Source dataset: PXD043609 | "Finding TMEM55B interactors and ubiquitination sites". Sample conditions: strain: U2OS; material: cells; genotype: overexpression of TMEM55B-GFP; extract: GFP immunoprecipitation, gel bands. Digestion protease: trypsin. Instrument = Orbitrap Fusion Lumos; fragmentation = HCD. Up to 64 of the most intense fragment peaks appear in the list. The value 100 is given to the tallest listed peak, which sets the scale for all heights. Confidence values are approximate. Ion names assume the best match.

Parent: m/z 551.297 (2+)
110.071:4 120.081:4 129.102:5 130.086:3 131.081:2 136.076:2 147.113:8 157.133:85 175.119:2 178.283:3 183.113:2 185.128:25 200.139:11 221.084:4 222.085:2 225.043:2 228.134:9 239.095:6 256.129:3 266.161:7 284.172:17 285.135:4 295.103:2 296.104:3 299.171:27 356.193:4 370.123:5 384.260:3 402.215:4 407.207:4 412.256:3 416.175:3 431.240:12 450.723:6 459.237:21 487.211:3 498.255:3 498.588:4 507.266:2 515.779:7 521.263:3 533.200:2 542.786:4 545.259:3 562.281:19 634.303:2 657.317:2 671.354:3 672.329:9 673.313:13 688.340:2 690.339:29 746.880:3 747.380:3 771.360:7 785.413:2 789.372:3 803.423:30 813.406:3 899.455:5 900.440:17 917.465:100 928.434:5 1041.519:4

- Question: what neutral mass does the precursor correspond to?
  With 1.00728 as the proton mass, (m/z − 1.00728) × 2 = 1100.579 Da.

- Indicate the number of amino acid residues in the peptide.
  It has 9 residues.

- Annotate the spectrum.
  - 110.07: immonium H
- 120.08: immonium F
- 129.10: y1-H2O+
- 130.09: y1-NH3+
- 147.11: y1+
- 157.13: a2+
- 185.13: b2+
- 200.14: internal IN-CO
- 228.13: internal IN
- 266.16: y2-H2O+
- 284.17: y2+
- 285.14: internal FH
- 299.17: b3+
- 356.19: internal NLQ
- 384.26: a4+
- 402.22: y6++
- 412.26: b4+
- 416.18: internal MFH
- 431.24: y3+
- 450.72: y7-NH3++
- 459.24: y7++
- 507.27: y8-NH3++
- 515.78: y8++
- 542.79: precursor-NH3++
- 545.26: y4-NH3+
- 562.28: y4+
- 671.35: b6+
- 673.31: y5-NH3+
- 690.34: y5+
- 803.42: y6+
- 900.44: y7-NH3+
- 917.47: y7+

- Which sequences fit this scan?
  AINLQMFHK, 0.99

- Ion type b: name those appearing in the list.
  b2, b3, b4 and b6.

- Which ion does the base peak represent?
  The signal at m/z 917.465 corresponds to y7+, namely the last 7 residues (NLQMFHK), charge 1+.

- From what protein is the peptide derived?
  RUN and FYVE domain-containing protein 1 (RUFY1, Q96T51), residues 461 to 469.